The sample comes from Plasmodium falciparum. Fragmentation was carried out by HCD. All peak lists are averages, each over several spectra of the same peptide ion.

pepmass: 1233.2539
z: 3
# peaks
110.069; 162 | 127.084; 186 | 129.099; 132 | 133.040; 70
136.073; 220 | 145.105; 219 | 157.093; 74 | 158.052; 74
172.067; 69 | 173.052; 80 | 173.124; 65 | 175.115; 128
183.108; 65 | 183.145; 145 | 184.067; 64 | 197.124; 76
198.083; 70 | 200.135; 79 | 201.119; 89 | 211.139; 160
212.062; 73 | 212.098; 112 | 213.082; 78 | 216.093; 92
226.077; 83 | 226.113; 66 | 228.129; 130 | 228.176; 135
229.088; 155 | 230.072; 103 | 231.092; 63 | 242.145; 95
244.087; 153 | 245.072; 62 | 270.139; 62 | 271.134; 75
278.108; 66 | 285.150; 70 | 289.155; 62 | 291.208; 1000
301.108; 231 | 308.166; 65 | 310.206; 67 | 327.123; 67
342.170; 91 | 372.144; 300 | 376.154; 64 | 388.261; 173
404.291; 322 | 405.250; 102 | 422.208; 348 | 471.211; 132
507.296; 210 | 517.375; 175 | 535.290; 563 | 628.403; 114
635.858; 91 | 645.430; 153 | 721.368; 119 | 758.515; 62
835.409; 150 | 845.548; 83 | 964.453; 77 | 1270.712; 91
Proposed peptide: (+144.10)-YNIWNENNDFEC(+57.02)INNFTNENYSIQLIK(+144.10) [90%]
Modified residues: an iTRAQ 4-plex tag on the N-terminus, carbamidomethylation on C12 and an iTRAQ 4-plex tag on K27 | Formula: C159[13C]6H241N41[15N]2O52S | Calculated monoisotopic mass: 3696.7398 Da | Explained intensity: 47% | Bonds covered: 12 of 26 | Order taken from the database: N7-Y21
Peak identities: 133.040 = imm. C(cam), 136.073 = imm. Y, 145.105 = intact tag, 291.208 = y1, 308.166 = b1, 342.170 = int(INN), 376.154 = int(NNF), 404.291 = y2, 422.208 = b2, 507.296 = a3, 517.375 = y3, 535.290 = b3, 628.403 = y4-NH3, 645.430 = y4, 721.368 = b4, 758.515 = y5, 835.409 = b5, 845.548 = y6, 964.453 = b6